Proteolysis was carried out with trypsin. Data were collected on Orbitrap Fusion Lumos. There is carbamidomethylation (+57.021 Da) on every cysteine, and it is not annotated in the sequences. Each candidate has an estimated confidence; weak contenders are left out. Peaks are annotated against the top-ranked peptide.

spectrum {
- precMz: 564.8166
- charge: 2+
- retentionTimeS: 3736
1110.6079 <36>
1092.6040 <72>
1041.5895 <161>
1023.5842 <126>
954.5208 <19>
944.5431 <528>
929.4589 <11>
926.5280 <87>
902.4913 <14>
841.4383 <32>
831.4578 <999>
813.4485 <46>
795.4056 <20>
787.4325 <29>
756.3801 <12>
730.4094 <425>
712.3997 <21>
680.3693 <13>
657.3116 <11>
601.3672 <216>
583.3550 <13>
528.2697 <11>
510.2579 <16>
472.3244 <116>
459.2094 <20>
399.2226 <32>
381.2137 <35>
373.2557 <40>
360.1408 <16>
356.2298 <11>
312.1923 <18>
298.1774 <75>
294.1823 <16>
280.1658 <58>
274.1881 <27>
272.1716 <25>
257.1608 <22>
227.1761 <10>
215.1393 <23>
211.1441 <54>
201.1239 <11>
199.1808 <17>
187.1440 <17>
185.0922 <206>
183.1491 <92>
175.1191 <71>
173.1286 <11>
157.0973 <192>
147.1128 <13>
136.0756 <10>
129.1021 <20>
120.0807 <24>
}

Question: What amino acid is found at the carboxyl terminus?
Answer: Arginine, written R.

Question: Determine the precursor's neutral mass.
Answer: 1127.619 Da, calculated as (m/z − 1.00728) × 2.

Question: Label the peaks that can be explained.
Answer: 175.1191 (y1), 274.1881 (y2), 373.2557 (y3), 472.3244 (y4), 601.3672 (y5), 730.4094 (y6), 831.4578 (y7), 944.5431 (y8), 1041.5895 (y9), 185.0922 (b2), 298.1774 (b3), 399.2226 (b4), 528.2697 (b5), 657.3116 (b6), 756.3801 (b7), 954.5208 (b9), 257.1608 (y2-NH3), 356.2298 (y3-NH3), 583.3550 (y5-H2O), 712.3997 (y6-H2O), 813.4485 (y7-H2O), 926.5280 (y8-H2O), 1023.5842 (y9-H2O), 280.1658 (b3-H2O), 381.2137 (b4-H2O), 510.2579 (b5-H2O), 157.0973 (a2), 183.1491 (PL-CO internal), 187.1440 (LT-CO internal), 211.1441 (PL internal), 215.1393 (LT internal), 294.1823 (PLT-H2O internal), 312.1923 (PLT internal), 360.1408 (TEE internal), 459.2094 (TEEV internal)

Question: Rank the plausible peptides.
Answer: SPLTEEVVVR (prob. 0.99)

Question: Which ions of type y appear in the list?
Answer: y1, y2, y3, y4, y5, y6, y7, y8 and y9.

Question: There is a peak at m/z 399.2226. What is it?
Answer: The annotation at m/z 399.2226 is b4, which stands for the first 4 residues (SPLT), charge 1+.

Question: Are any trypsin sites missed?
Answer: No.

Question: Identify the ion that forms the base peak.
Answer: That's y7 at m/z 831.4578, in other words the last 7 residues (TEEVVVR), charge 1+.